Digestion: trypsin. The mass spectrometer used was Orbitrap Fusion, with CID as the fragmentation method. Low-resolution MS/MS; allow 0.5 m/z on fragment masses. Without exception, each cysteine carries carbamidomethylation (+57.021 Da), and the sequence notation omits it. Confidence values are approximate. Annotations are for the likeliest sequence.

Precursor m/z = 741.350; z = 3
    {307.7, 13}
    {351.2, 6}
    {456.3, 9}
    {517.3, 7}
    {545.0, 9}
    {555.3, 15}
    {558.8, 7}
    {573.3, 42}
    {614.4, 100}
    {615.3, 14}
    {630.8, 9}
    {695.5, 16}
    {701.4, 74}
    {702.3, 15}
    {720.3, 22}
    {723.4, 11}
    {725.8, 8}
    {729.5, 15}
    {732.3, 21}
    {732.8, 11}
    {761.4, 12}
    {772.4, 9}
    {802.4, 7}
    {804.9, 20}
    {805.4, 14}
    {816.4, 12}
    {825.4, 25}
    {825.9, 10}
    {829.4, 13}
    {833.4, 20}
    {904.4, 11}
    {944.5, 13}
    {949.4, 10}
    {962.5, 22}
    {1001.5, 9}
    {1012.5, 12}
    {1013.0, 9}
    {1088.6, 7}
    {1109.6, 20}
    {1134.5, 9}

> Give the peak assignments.
y5 at 517.3; y6 at 614.4; y6^2+ at 307.7; y7 at 701.4; y7^2+ at 351.2; y8 at 772.4; y9 at 829.4; y10 at 944.5; y11 at 1001.5; y12 at 1088.6; y12^2+ at 545.0; y15^2+ at 695.5; y17^2+ at 825.4; b6 at 573.3; b7 at 720.3; b8 at 833.4; b9 at 962.5; b11 at 1134.5; b15^2+ at 725.8; b16^2+ at 761.4; b17^2+ at 804.9; b5-18 at 456.3; b6-18 at 555.3; b11-18^2+ at 558.8; y14^2+ or b13-18^2+ at 630.8; y17-18^2+ or b8-17 at 816.4; y6 M+1 at 615.3

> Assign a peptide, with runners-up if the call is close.
* TDSGLVFLETASGDGASPGPTDK	99%

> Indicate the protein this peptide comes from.
peptidylprolyl isomerase (AB1Y20_018434, A0AB34JPW5), residues 135 to 157.